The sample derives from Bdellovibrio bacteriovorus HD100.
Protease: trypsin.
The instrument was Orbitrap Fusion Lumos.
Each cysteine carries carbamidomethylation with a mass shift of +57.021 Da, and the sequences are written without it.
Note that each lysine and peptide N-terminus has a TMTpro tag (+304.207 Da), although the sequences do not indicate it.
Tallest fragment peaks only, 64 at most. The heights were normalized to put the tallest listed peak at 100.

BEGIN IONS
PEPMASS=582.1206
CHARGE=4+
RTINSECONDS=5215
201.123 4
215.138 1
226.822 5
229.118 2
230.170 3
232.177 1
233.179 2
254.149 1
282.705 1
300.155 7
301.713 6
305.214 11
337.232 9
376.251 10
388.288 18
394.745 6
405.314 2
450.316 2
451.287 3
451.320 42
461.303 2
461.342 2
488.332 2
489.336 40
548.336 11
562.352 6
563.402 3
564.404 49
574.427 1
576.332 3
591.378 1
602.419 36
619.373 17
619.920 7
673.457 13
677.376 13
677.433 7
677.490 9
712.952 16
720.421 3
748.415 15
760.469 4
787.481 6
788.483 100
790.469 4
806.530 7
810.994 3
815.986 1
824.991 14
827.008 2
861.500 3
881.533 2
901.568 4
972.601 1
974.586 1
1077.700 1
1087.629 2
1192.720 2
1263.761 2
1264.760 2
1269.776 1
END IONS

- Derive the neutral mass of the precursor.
  Applying (m/z − 1.00728) × 4 yields 2324.453 Da.

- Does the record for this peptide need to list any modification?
  No.

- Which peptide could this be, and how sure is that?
  ALLADIADKELLK
Assignment confidence: 99%

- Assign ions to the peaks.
  451.320 is y1; 564.404 is y2; 282.705 is y2^2+; 677.490 is y3; 806.530 is y4; 619.920 is y5^2+; 677.433 is y6^2+; 712.952 is y7^2+; 827.008 is y9^2+; 376.251 is b1; 489.336 is b2; 602.419 is b3; 673.457 is b4; 788.483 is b5; 901.568 is b6; 972.601 is b7; 1087.629 is b8; 760.469 is b9^2+; 824.991 is b10^2+; 881.533 is b11^2+; 815.986 is b10-18^2+; 461.342 is a2; 574.427 is a3; 201.123 is internal DI-28; 229.118 is internal DI; 300.155 is internal LAD; 548.336 is internal DK; 562.352 is internal KE; 619.373 is internal ADK; 677.376 is internal DKE; 748.415 is internal ADKE; 305.214 is intact tag

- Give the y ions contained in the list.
  y1, y2, y3, y4, y5, y6, y7 and y9.

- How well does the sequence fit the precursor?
  Computed m/z 582.1198, giving +1.4 ppm error.

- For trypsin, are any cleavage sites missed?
  1, on the C-terminal side of K9.

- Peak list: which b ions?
  b1, b2, b3, b4, b5, b6, b7, b8, b9, b10 and b11.